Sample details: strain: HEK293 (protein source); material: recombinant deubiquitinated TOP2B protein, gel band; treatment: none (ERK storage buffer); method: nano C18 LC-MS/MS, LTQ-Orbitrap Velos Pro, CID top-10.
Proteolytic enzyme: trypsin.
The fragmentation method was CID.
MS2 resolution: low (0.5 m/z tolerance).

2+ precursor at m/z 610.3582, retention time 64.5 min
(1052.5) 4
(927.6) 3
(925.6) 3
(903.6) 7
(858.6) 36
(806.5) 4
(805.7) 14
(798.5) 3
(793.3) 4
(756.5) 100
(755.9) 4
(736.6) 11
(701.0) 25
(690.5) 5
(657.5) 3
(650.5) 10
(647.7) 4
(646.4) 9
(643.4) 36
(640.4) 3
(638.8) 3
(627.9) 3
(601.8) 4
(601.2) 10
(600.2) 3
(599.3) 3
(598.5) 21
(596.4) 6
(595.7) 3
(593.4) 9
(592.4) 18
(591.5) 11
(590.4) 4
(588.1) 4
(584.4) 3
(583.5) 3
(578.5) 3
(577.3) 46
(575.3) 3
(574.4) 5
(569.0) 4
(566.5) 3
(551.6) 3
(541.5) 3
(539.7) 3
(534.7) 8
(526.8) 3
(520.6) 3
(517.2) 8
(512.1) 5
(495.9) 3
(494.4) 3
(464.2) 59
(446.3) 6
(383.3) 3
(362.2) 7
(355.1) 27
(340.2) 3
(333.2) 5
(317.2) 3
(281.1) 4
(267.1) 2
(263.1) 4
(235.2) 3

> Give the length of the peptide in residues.
A total of 11 residues.

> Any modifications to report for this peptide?
Negative.

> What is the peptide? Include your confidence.
VYVPALIFGQL, very high, 99%

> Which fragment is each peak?
235.2 a2, 317.2 y3, 362.2 b3, 446.3 y4-H2O, 464.2 y4, 577.3 y5, 601.2 p-H2O++, 643.4 b6, 690.5 y6, 756.5 b7, 858.6 y8, 903.6 b8